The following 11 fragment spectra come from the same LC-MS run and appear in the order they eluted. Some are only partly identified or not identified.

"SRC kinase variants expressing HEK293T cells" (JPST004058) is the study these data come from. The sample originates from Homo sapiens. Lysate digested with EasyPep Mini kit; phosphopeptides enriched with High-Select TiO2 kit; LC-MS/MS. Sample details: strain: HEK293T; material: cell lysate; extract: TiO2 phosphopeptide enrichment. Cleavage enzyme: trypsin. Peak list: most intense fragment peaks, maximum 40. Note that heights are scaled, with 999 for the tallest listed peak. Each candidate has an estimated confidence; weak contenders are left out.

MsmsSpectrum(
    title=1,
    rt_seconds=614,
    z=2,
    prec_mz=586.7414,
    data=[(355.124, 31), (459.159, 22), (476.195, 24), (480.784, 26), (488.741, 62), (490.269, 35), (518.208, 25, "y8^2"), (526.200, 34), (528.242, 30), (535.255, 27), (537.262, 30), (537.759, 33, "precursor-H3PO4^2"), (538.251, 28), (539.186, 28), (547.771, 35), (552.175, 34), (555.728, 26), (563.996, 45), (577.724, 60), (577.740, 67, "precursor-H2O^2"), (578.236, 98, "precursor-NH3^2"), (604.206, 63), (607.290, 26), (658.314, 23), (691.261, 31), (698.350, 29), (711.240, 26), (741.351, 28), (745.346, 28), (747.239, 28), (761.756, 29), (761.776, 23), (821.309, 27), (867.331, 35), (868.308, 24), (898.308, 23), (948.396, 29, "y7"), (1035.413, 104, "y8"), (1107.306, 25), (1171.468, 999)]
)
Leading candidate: HSVY[+79.9663]DTTNR (good, 85%); something unlisted (speculative, 15%)
Formula: C45H70N15O20P
Source protein: Dystonin (DST, Q03001)

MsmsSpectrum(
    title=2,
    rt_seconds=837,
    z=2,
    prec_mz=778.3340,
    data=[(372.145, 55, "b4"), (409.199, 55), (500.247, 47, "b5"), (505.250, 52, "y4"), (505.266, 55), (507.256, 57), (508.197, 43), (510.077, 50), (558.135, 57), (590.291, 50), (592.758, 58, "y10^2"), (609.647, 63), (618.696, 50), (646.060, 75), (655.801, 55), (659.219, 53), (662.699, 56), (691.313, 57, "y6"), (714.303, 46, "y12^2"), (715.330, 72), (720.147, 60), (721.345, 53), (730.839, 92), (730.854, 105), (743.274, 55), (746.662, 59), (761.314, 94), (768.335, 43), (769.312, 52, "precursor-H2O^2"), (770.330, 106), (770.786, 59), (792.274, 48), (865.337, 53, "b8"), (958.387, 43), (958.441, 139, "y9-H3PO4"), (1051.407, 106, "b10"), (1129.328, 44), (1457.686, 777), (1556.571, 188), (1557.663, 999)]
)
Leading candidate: GADQKPTS[+79.9663]ADC[+57.0215]AVR (tentative, 50%); GADQKPT[+79.9663]SADC[+57.0215]AVR (tentative, 40%)
Positional isomers that this scan does not fully resolve.
Source protein: SURP and G-patch domain-containing protein 2 (SUGP2, Q8IX01)

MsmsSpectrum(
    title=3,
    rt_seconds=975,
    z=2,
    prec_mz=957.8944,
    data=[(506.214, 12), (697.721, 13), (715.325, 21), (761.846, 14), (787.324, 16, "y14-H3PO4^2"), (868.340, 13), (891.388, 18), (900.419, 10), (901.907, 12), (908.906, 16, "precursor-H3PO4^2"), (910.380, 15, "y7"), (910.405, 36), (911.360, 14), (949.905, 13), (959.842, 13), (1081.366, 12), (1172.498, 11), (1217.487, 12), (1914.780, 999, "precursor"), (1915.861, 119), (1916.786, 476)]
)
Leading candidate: SRSSNNDDEDLT[+79.9663]PEQK (speculative, 20%); S[+79.9663]RSSNNDDEDLTPEQK (speculative, 15%); SRSS[+79.9663]NNDDEDLTPEQK (speculative, 10%); SRS[+79.9663]SNNDDEDLTPEQK (speculative, 10%); something unlisted (tentative, 45%)
Positional isomers that this scan does not fully resolve.

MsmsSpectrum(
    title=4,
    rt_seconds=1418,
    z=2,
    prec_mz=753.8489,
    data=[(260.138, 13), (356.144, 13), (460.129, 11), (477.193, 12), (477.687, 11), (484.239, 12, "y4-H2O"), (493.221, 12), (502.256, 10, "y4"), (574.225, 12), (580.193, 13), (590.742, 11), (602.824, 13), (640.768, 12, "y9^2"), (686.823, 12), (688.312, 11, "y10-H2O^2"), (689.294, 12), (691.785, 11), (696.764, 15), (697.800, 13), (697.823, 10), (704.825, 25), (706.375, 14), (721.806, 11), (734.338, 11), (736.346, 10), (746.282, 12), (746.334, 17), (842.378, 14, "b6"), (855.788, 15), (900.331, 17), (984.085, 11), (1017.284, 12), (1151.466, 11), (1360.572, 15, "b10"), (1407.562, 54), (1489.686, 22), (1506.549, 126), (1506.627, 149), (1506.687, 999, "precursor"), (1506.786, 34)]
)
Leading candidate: LLY[+79.9663]TDRYPEEK (good, 85%); something unlisted (speculative, 15%)
Formula: C65H100N15O24P
Source protein: Transcription termination factor 1 (TTF1, Q15361)

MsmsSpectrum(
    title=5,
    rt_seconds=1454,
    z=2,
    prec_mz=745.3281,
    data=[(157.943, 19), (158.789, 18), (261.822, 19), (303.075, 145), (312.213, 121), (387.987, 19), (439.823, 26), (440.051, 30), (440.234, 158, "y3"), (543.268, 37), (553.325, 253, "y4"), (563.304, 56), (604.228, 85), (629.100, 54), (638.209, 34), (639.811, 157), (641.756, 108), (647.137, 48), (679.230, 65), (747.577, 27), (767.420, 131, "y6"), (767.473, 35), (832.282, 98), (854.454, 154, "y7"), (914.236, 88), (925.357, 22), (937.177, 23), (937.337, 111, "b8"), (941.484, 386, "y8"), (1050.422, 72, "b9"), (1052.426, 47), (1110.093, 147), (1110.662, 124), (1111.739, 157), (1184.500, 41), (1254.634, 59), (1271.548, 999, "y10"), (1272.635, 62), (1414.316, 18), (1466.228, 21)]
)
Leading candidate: AFSY[+79.9663]SSDVIQHR (firm, 99%)
Formula: C62H93N18O23P
Source protein: Zinc finger protein 267 (ZNF267, Q14586)

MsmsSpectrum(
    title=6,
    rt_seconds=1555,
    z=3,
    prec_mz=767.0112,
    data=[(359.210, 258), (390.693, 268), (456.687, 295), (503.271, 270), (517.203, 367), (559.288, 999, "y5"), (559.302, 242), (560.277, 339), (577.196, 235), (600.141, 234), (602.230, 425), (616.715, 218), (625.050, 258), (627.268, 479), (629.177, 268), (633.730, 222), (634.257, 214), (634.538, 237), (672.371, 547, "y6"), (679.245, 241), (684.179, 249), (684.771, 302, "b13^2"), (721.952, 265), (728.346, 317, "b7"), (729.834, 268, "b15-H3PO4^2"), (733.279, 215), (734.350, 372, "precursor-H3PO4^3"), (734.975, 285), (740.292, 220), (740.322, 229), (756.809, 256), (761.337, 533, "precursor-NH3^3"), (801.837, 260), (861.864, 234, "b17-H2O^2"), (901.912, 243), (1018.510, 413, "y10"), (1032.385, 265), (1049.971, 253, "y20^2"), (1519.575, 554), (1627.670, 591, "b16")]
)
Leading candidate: AEEGGRQS[+79.9663]GESLSSTALGTPER (tentative, 45%); AEEGGRQSGES[+79.9663]LSSTALGTPER (tentative, 40%); something unlisted (speculative, 15%)
Positional isomers that this scan does not fully resolve.
Source protein: Transcription factor SOX-5 (SOX5, P35711)

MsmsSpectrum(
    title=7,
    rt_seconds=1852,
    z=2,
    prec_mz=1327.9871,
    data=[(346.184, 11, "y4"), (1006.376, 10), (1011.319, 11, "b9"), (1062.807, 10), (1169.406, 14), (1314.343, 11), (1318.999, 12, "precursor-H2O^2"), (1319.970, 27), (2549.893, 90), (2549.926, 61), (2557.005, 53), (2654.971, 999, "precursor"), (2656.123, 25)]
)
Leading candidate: GFGDGY[+79.9663]NGYGGGPGGGNFGGS[+79.9663]PGYGGGR (speculative, 20%); GFGDGYNGY[+79.9663]GGGPGGGNFGGS[+79.9663]PGYGGGR (speculative, 20%); GFGDGY[+79.9663]NGYGGGPGGGNFGGSPGY[+79.9663]GGGR (speculative, 5%); GFGDGYNGY[+79.9663]GGGPGGGNFGGSPGY[+79.9663]GGGR (speculative, 5%); something unlisted (tentative, 50%)
Positional isomers that this scan does not fully resolve.

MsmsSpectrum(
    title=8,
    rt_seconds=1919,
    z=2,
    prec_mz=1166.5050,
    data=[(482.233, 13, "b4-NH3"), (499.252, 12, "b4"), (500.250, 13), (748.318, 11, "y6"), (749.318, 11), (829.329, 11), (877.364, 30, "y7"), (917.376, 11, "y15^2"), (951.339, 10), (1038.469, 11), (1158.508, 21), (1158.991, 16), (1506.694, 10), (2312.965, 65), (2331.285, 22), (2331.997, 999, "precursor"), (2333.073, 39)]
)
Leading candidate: QQIESY[+79.9663]PTDSILEDQSDQR (speculative, 35%); QQIESYPTDS[+79.9663]ILEDQSDQR (speculative, 15%); QQIES[+79.9663]YPTDSILEDQSDQR (speculative, 5%); something unlisted (tentative, 45%)
Positional isomers that this scan does not fully resolve.

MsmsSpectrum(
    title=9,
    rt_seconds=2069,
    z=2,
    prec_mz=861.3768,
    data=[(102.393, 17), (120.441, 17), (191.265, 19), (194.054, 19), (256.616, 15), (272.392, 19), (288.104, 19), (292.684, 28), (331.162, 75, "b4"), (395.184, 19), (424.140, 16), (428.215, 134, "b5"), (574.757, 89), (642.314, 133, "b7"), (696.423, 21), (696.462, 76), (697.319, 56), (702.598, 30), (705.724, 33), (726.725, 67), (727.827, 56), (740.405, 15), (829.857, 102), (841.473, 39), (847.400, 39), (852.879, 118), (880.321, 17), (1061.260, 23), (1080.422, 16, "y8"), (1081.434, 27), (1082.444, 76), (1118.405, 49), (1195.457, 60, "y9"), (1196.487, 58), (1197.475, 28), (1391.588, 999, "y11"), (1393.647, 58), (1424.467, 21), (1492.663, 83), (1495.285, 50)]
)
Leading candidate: SSGVPVDGFY[+79.9663]TEEVR (good, 90%)
Formula: C72H109N18O29P
Source protein: Cancer-related nucleoside-triphosphatase (NTPCR, Q9BSD7)

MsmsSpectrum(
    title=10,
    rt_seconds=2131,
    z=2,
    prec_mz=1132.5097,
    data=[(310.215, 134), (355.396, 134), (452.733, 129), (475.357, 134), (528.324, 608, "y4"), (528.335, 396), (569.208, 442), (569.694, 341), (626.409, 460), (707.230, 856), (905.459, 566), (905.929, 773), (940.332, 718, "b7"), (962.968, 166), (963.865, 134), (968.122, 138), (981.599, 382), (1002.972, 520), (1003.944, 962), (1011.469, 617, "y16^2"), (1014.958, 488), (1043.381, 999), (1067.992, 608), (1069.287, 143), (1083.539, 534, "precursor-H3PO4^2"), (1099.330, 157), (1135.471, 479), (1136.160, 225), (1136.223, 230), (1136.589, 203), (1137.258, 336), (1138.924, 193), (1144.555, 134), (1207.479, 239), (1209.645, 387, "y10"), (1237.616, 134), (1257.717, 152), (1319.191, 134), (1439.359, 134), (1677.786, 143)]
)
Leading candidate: [+42.0106]-AEPDY[+79.9663]IEDDNPELIRPQK (tentative, 60%); something unlisted (tentative, 40%)

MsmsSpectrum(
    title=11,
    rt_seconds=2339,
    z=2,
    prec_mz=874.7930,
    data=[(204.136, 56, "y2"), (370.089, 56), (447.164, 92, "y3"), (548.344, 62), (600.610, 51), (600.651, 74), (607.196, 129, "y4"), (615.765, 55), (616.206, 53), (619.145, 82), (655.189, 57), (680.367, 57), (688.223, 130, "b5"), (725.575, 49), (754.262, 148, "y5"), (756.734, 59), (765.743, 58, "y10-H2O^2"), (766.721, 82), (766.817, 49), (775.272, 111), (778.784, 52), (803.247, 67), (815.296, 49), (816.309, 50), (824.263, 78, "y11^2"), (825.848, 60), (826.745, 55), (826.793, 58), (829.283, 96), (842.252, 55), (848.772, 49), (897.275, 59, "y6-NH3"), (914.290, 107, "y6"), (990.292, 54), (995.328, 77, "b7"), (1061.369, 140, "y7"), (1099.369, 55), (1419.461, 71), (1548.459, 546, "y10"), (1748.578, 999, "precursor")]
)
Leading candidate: TVEDY[+79.9663]FC[+57.0215]FC[+57.0215]Y[+79.9663]GK (firm, 99%)
Formula: C72H99N15O28P2S2
Source protein: General transcription factor II-I (GTF2I, P78347)